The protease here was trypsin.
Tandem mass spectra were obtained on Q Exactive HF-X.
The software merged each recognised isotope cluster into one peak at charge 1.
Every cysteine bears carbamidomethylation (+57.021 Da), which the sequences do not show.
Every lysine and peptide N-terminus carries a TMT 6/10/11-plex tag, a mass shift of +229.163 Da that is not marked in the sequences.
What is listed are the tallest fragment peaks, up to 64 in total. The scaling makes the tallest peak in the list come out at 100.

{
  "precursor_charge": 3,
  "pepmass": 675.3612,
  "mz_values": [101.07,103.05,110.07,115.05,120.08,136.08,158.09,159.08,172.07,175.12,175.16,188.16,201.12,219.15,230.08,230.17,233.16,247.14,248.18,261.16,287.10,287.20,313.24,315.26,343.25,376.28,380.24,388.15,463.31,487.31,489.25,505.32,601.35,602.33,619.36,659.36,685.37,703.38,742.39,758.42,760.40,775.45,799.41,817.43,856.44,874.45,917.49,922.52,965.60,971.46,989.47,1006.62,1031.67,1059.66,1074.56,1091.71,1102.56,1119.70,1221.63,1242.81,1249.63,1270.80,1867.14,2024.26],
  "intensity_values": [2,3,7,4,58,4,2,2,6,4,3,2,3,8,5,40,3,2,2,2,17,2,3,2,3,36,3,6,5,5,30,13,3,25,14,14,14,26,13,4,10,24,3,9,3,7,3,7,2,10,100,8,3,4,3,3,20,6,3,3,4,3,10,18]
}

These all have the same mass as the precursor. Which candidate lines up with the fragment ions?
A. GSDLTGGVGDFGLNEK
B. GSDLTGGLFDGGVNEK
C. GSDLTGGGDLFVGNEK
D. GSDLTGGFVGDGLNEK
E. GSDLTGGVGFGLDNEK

Answer: C
Matched b and y ions stand at 9 for A, 11 for B, 15 for C, 9 for D and 9 for E.

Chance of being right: 99%
Assignments:
b9 989.47
immonium F 120.08
whole tag 230.17
y1 376.28
b3 489.25
b5 703.38
b4 602.33
y5 775.45
b10 1102.56
internal GGGD 287.10
b5-H2O 685.37
y4-NH3 659.36
y3 619.36
y2 505.32
b6-H2O 742.39
b6 760.40
b9-H2O 971.46
b7 817.43
internal FV-CO 219.15
y6 922.52
b8 874.45
internal GN 172.07
internal GGD 230.08
y2-H2O 487.31
b11 1249.63
internal GG 115.05
y5-NH3 758.42
a10 1074.56
b7-H2O 799.41
b8-H2O 856.44
a11 1221.63
y3-H2O 601.35
internal LF-CO 233.16
internal TG 159.08
internal FV 247.14
internal LF 261.16
b1 287.20